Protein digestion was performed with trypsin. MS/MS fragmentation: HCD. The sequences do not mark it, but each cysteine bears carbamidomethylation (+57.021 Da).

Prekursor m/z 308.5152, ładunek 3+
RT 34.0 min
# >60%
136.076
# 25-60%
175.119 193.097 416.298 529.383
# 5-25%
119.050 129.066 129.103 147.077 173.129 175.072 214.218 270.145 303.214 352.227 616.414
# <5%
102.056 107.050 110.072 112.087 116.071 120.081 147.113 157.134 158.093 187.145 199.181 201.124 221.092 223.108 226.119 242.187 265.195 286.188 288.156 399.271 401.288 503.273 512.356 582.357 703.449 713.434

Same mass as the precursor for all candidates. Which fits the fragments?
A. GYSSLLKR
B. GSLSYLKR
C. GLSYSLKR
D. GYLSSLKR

GYSSLLKR, candidate A.

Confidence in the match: 99%
Fragment ions: 136.076 -> immonium Y, 193.097 -> a2, 416.298 -> y3, 175.119 -> y1, 529.383 -> y4, 303.214 -> y2, 173.129 -> int SL-28, 147.077 -> int SS-28, 616.414 -> y5, 270.145 -> int SSL-18, 352.227 -> y6^2, 175.072 -> int SS, 265.195 -> y4^2, 286.188 -> y2-17, 201.124 -> int SL, 703.449 -> y6, 399.271 -> y3-17, 112.087 -> immonium R-17, 158.093 -> y1-17, 512.356 -> y4-17, 288.156 -> int SSL, 242.187 -> int LK, 221.092 -> b2